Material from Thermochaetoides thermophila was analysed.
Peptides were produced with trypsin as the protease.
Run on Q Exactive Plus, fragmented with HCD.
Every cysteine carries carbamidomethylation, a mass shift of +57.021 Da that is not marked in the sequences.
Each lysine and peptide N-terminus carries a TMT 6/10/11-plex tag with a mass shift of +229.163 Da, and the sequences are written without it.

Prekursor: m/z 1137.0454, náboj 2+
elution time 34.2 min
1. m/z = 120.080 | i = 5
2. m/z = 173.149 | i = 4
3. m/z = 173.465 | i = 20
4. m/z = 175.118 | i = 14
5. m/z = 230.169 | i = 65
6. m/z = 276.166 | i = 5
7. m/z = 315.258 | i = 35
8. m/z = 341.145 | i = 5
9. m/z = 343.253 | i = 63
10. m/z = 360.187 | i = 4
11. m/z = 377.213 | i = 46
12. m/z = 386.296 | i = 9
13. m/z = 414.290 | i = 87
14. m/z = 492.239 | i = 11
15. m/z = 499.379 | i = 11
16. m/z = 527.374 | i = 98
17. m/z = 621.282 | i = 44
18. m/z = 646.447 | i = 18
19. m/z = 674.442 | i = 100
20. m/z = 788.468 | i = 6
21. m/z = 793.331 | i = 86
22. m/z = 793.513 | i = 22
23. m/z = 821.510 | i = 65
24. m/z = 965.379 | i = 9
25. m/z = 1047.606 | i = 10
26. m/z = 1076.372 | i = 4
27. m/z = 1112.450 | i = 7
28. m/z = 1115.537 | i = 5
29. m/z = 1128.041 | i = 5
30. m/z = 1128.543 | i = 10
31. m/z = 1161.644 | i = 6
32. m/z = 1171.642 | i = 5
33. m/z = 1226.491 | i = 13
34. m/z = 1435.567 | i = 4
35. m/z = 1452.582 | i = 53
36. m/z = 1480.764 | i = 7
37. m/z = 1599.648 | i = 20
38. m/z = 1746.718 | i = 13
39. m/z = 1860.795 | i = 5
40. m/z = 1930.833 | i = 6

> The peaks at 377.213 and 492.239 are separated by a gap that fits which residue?
The spacing comes out at 115.026. That corresponds to aspartate (D), residue mass 115.027.

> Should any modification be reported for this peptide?
No modifications to list.

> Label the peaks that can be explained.
| m/z | ion |
|---|---|
| 120.080 | F immonium |
| 175.118 | y1 |
| 230.169 | whole tag |
| 276.166 | y2 |
| 315.258 | a1 |
| 341.145 | internal-PEN |
| 343.253 | b1 |
| 360.187 | y3-NH3 |
| 377.213 | y3 |
| 386.296 | a2 |
| 414.290 | b2 |
| 492.239 | y4 |
| 499.379 | a3 |
| 527.374 | b3 |
| 621.282 | y5 |
| 646.447 | a4 |
| 674.442 | b4 |
| 793.331 | y7 |
| 793.513 | a5 |
| 821.510 | b5 |
| 965.379 | y9 |
| 1047.606 | b7 |
| 1112.450 | y10 |
| 1128.041 | p-H2O++ |
| 1128.543 | p-NH3++ |
| 1161.644 | b8 |
| 1226.491 | y11 |
| 1435.567 | y13-NH3 |
| 1452.582 | y13 |
| 1480.764 | b11 |
| 1599.648 | y14 |
| 1746.718 | y15 |
| 1930.833 | y17 |

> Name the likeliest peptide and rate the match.
IALFFPENFGDGDEDTTR, probability 0.99

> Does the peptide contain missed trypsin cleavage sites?
Missed cleavages: none.

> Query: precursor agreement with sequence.
Against the calculated m/z of 1137.0498, the error is -3.9 ppm.

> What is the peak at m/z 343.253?
The ion at m/z 343.253 is b1, corresponding to the first residue (I), charge 1+.